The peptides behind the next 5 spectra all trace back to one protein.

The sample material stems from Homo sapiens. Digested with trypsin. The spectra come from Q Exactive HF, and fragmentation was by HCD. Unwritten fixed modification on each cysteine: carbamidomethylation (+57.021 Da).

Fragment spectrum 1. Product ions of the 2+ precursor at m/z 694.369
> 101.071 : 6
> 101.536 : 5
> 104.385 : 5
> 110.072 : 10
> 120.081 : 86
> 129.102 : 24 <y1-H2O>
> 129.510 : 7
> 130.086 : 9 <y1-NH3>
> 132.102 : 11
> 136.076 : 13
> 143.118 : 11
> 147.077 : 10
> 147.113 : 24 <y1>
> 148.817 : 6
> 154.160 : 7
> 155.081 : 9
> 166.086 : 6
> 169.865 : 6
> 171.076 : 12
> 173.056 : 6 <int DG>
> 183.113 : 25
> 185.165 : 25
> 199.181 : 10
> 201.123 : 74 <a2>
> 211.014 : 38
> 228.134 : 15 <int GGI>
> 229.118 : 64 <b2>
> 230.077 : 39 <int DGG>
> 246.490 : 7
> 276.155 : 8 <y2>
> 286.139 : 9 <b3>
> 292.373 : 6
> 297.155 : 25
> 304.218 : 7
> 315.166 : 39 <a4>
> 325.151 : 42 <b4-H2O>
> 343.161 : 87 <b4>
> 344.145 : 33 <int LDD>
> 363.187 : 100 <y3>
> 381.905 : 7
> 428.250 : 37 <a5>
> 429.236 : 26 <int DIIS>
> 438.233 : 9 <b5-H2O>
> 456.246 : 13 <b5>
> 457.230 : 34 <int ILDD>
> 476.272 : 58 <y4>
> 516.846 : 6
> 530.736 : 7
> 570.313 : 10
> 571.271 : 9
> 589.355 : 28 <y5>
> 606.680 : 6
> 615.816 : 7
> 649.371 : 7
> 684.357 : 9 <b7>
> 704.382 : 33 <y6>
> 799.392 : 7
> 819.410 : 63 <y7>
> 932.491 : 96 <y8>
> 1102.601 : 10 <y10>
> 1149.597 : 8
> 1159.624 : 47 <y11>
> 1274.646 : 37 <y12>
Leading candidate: IDGGILDDIISEK (0.99)

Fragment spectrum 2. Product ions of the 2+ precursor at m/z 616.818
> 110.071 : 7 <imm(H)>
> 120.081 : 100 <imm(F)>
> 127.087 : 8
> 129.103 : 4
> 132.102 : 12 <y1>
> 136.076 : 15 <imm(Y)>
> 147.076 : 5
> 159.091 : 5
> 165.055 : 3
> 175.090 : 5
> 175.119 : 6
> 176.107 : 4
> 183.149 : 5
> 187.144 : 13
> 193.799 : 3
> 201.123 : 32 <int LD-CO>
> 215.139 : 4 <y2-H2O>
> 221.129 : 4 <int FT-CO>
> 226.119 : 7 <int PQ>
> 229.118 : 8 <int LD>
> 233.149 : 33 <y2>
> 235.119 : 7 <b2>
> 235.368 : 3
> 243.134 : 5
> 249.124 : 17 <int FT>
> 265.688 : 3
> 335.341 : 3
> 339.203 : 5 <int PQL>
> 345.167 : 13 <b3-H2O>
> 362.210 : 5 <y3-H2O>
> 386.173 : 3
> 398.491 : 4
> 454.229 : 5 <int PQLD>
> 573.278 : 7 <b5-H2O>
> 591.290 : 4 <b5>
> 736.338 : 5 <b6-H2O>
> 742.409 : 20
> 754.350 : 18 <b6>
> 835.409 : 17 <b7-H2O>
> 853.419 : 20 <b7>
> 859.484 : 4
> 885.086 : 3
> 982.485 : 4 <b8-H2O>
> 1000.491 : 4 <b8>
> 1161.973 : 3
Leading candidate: HPQLDYVFTL (0.99)

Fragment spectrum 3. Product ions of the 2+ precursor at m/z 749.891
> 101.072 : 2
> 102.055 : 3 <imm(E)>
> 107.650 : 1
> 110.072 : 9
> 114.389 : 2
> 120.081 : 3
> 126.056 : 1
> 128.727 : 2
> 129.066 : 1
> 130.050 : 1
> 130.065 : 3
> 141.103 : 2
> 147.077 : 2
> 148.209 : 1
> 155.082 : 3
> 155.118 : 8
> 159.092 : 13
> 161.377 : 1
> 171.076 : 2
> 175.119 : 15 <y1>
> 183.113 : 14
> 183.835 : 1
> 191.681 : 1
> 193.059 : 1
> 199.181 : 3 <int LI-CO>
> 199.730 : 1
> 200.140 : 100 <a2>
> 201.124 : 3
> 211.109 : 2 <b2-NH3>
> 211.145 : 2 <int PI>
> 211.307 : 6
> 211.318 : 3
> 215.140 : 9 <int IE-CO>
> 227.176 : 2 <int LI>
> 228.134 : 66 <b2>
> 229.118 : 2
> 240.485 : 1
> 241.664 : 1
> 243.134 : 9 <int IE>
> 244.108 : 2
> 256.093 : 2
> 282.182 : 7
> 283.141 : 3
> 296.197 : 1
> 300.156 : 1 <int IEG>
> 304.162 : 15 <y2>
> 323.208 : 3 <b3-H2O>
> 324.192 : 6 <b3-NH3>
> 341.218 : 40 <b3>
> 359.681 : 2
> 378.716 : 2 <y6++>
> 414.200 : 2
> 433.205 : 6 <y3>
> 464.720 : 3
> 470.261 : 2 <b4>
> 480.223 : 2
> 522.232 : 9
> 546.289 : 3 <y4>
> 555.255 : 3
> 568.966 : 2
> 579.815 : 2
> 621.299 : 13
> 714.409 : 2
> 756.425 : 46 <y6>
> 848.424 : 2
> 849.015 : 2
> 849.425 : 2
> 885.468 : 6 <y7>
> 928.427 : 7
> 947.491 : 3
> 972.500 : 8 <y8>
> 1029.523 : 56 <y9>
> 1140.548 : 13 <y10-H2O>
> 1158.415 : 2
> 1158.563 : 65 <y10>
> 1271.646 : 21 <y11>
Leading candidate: NLIEGSEPILEER (0.99)

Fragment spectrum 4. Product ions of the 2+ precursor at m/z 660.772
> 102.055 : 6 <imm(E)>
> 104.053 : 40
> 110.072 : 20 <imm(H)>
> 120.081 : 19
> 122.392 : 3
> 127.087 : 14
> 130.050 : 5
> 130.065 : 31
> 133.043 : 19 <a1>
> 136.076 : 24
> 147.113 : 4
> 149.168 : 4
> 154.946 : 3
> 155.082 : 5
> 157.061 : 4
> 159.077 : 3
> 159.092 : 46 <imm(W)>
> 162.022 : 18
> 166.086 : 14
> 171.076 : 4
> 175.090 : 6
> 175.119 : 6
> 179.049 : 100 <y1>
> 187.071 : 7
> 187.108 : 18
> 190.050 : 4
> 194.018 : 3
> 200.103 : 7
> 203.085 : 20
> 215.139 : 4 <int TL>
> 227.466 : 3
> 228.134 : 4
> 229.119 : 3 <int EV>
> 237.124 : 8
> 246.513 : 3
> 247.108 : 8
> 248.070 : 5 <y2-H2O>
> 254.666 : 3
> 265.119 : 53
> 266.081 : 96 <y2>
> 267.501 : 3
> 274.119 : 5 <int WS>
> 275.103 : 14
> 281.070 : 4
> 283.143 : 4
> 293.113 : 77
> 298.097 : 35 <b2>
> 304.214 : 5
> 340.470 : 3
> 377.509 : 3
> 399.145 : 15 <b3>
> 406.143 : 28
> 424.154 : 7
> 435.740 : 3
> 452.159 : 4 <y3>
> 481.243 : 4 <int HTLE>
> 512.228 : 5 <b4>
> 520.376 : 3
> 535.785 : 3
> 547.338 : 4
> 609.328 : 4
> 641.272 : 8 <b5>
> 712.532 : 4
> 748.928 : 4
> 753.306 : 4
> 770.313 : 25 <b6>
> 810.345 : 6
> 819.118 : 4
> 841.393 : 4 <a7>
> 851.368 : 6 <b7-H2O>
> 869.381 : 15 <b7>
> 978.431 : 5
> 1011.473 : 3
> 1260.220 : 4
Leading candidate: CHTLEEVWSC (0.99)

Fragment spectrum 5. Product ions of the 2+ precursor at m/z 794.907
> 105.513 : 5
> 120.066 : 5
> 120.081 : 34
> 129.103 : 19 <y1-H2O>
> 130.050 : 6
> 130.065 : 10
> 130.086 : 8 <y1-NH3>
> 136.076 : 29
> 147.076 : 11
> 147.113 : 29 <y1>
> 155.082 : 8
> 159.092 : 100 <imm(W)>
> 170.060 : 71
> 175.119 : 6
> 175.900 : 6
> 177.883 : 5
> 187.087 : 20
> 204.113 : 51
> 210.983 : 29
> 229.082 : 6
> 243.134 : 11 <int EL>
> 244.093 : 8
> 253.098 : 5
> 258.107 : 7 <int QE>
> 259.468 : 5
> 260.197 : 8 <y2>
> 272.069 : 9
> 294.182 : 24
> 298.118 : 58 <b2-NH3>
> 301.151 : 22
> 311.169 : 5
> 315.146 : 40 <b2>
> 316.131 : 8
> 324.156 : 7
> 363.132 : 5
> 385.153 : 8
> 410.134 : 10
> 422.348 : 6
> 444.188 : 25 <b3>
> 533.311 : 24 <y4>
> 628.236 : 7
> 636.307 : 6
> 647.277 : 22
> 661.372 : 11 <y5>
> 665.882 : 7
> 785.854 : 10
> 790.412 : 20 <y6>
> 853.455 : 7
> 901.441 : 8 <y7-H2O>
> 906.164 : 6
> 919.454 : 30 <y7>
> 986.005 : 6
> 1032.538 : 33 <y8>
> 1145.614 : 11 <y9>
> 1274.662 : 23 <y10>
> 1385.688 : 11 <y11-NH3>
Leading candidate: WQELLEEQCLLK (0.99)

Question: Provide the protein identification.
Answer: Utrophin (UTRN, P46939).